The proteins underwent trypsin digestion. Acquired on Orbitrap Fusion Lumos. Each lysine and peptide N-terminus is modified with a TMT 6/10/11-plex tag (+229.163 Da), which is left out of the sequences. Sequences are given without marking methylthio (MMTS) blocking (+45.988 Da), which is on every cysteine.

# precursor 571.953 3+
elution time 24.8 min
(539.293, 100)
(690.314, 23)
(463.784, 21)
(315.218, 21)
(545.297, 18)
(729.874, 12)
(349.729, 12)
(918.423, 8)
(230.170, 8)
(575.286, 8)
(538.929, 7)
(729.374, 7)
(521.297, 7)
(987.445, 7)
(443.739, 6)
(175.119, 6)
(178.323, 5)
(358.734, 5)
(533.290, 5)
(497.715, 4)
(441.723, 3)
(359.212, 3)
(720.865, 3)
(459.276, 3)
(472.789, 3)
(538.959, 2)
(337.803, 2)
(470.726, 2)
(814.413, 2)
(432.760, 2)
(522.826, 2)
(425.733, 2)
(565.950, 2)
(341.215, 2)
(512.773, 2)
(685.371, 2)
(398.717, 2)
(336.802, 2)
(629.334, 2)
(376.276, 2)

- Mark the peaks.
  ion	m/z
y1 +R	175.119
y3^2+ +PK	315.218
y4^2+ +S[+79.9663]	398.717
y6^2+ +ID	512.773
b1 +E	359.212
b3 +TD	575.286
b4 +D	690.314
b6 +ID	918.423
y4-H3PO4^2+	349.729
y6-H3PO4^2+	463.784
y7-H3PO4^2+	521.297
y9-H3PO4^2+	629.334
b7-H3PO4	987.445
prec-H3PO4^3+	539.293
prec-H2O^3+	565.950
intact tag	230.170

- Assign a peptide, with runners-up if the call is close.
  ETDDIDS[+79.9663]PKR (near certain)

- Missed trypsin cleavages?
  Uncut after K9; total 1.

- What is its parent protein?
  LIM and calponin homology domains-containing protein 1 (Limch1, Q3UH68), residues 163 to 172.